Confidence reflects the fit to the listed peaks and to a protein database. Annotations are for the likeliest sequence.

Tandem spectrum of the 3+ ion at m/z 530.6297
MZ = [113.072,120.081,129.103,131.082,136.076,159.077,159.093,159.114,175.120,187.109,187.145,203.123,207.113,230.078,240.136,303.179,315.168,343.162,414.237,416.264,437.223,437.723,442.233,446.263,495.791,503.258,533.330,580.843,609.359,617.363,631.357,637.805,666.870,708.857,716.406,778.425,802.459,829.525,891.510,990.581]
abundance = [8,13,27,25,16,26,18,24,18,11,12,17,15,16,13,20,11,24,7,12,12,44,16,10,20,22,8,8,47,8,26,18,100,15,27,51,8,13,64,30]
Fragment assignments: 120.081: F immonium | 131.082: a_2 | 159.077: b_2 | 159.114: SV-CO internal | 175.120: y_1 | 187.109: SV internal | 230.078: DGG internal | 240.136: b_3-H2O | 303.179: y_2 | 343.162: DGGL internal | 446.263: y_7 2+ | 495.791: y_8 2+ | 503.258: y_4 | 580.843: y_10 2+ | 609.359: y_11 2+ | 631.357: y_5 | 666.870: y_12 2+ | 716.406: y_13 2+ | 778.425: y_6 | 891.510: y_7 | 990.581: y_8
Ranking:
1. ASVDGGLVLFKAEQR, probability 0.99
Precursor mass error: +6.3 ppm | Matched intensity: 68% | Bonds covered: 11 of 14 | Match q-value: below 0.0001 | Measured neutral mass: 1588.867 Da

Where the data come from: The origin of the sample is Acididesulfobacillus acetoxydans. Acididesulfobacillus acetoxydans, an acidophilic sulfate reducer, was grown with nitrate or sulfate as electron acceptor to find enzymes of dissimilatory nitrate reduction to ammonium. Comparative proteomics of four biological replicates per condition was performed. Sample details: strain: DSM 29876; material: cells; medium: anoxic basal medium with glycerol and yeast extract; time: mid-exponential phase; treatment: nitrate as electron acceptor (20 mM nitrate). Peptides were generated by digestion with trypsin. Mass spectrometer: Orbitrap Exploris 480. Fragmentation method: HCD.